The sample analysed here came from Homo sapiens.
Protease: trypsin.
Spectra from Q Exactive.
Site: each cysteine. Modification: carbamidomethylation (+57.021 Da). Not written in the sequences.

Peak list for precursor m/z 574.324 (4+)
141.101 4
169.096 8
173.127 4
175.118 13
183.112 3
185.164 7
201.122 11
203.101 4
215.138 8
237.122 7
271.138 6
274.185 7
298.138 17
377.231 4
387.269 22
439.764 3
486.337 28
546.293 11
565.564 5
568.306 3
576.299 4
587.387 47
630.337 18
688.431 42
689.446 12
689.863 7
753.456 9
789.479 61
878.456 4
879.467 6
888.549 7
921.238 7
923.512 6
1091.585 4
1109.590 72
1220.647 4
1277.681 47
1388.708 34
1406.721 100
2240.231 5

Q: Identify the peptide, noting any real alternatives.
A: ELKREPAVGEPAEVTTTVLVR
ID confidence: 99%

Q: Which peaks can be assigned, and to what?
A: 141.101 (internal-PA-CO), 169.096 (internal-PA), 173.127 (internal-VT-CO), 175.118 (y1), 183.112 (internal-VT-H2O), 201.122 (internal-VT), 203.101 (internal-TT), 215.138 (a2), 274.185 (y2), 298.138 (internal-EPA), 387.269 (y3), 486.337 (y4), 546.293 (b10-H2O²⁺), 587.387 (y5), 630.337 (b12-H2O²⁺), 688.431 (y6), 789.479 (y7), 888.549 (y8), 1091.585 (b10-H2O), 1109.590 (b10), 1277.681 (b12), 1388.708 (b13-H2O), 1406.721 (b13)

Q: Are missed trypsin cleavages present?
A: 2 found, after K3 and R4.

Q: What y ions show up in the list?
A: y1, y2, y3, y4, y5, y6, y7 and y8.

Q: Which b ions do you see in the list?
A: b10, b12 and b13.

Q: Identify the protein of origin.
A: Intercellular adhesion molecule 1 (ICAM1, P05362), residues 156 to 176.